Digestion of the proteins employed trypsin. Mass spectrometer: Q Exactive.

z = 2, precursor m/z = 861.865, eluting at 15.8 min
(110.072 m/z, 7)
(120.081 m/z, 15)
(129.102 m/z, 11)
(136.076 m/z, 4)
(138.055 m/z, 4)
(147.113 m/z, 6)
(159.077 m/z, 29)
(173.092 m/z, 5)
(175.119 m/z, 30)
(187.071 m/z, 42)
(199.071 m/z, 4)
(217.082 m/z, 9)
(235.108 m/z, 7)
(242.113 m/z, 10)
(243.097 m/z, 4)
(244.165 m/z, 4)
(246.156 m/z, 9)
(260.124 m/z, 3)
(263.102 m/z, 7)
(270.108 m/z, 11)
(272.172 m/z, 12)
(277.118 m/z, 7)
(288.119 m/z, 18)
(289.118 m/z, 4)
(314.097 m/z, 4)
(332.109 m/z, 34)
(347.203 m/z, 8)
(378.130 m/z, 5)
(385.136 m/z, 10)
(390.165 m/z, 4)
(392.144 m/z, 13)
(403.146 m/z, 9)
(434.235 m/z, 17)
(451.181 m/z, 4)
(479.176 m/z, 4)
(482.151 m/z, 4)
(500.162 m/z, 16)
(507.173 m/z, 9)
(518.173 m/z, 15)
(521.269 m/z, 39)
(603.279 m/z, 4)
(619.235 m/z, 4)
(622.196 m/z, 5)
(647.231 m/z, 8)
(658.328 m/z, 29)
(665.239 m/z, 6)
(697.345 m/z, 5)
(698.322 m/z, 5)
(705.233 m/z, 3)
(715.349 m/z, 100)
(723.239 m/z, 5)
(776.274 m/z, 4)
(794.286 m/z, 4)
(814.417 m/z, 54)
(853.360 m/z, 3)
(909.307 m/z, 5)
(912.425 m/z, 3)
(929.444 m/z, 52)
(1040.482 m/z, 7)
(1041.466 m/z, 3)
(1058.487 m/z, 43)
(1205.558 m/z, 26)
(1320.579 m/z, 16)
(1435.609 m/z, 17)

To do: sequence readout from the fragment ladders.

The precursor has m/z 861.865 and charge 2+, which gives a neutral mass of 1721.715 Da.

y ladder as read from the C-terminus, with water plus a proton (19.018) as the base:
y1 175.119: +156.101 = R
y2 246.156: +71.037 = A
y3 347.203: +101.047 = T
y4 434.235: +87.032 = S
y5 521.269: +87.034 = S
y6 658.328: +137.059 = H
y7 715.349: +57.021 = G
y8 814.417: +99.068 = V
y9 929.444: +115.027 = D
y10 1058.487: +129.043 = E
y11 1205.558: +147.071 = F
y12 1320.579: +115.021 = D
y13 1435.609: +115.030 = D
Last y -> MH+ (whole peptide): 287.11 = a gap (could be T + W, in either order)

The b series is read from the N-terminus and starts from a proton (1.007):
b? 187.071: +186.064 = a gap (could be W, or A + D, or E + G, in either order)
b? 288.119: +101.048 = T
b? 403.146: +115.027 = D
b? 518.173: +115.027 = D
b? 665.239: +147.066 = F
b? 794.286: +129.047 = E
b? 909.307: +115.021 = D

Combined: <gap 186.064>TDDFEDVGHSSTAR. These steps give only the mass of each gap.

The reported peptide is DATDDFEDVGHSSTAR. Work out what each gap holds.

186.064 = DA (calculated 186.064)
Whole peptide: calculated 1721.713 Da, measured 1721.715.

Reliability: 0.99
Assigned peaks:
y1 175.119
y2 246.156
y3 347.203
y4 434.235
y5 521.269
y6 658.328
y7 715.349
y8 814.417
y9 929.444
y10 1058.487
y11 1205.558
y11²⁺ 603.279
y12 1320.579
y13 1435.609
b2 187.071
b3 288.119
b4 403.146
b5 518.173
b6 665.239
b7 794.286
b8 909.307
y7-NH3 698.322
y9-NH3 912.425
y10-H2O 1040.482
y10-NH3 1041.466
b3-H2O 270.108
b4-H2O 385.136
b5-H2O 500.162
b6-H2O 647.231
b7-H2O 776.274
a2 159.077
a3 260.124
internal-AT 173.092
internal-TD-H2O 199.071
internal-TD 217.082
internal-DF-CO 235.108
internal-DF 263.102
internal-FE 277.118
internal-TDD-H2O 314.097
internal-TDD 332.109
internal-DDF 378.130
internal-DFE 392.144
internal-TDDF 479.176
internal-DDFE 507.173
imm H 110.072
imm F 120.081